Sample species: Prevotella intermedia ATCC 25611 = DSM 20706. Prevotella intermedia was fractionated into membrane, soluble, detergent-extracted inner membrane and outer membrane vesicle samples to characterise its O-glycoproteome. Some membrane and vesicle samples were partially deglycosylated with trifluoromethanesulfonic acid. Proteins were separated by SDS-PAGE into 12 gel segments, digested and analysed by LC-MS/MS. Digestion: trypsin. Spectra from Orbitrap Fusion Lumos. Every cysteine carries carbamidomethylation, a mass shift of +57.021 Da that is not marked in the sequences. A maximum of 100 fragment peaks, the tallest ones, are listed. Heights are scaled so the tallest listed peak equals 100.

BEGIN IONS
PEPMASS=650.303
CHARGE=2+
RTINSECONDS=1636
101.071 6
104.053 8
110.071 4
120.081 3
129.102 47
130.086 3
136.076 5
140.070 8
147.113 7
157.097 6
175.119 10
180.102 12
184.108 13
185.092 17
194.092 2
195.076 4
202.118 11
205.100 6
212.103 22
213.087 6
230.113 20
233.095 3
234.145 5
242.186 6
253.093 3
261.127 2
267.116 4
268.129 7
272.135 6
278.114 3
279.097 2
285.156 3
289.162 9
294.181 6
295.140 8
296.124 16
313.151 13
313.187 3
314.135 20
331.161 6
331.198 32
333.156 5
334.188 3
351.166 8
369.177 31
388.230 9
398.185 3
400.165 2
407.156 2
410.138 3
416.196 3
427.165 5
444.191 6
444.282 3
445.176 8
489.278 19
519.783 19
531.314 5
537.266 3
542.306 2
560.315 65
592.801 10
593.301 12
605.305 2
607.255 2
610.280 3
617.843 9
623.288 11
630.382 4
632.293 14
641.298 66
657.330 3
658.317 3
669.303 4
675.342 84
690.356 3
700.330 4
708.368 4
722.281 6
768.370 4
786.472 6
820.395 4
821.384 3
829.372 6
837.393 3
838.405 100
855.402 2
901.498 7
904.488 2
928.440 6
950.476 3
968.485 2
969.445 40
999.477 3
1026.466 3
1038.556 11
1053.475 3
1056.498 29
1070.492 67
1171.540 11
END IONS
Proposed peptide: QTTMYDATVNR, almost certain
Monoisotopic mass: 1298.5925 Da
Matched intensity: 58%
Bonds covered: 10 of 10
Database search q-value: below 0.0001
Fragment assignments:
101.071 → a1
104.053 → Imm-M
136.076 → Imm-Y
175.119 → y1
202.118 → a2
205.100 → internal-TM-CO
212.103 → b2-H2O
213.087 → b2-NH3
230.113 → b2
233.095 → internal-TM
272.135 → y2-NH3
279.097 → internal-YD
289.162 → y2
313.151 → b3-H2O
314.135 → b3-NH3
331.161 → b3
388.230 → y3
410.138 → internal-MYD
444.191 → b4-H2O
445.176 → b4-NH3
489.278 → y4
542.306 → y5-H2O
560.315 → y5
607.255 → b5-H2O
641.298 → parent-H2O(2+)
657.330 → y6-H2O
658.317 → y6-NH3
675.342 → y6
722.281 → b6-H2O
820.395 → y7-H2O
821.384 → y7-NH3
838.405 → y7
969.445 → y8
1053.475 → y9-NH3
1070.492 → y9
1171.540 → y10
Likely co-fragmented peptide: LM(ox)HDGVVSLPSK/2 at m/z 649.84, with y1 147.113, y2 234.145, b2 261.127, y3 331.198, b3 398.185, y4 444.282, y5 531.314, y6 630.382, b6 669.303, b7 768.370, y8 786.472, b8 855.402, y9 901.498, b9 968.485, y10 1038.556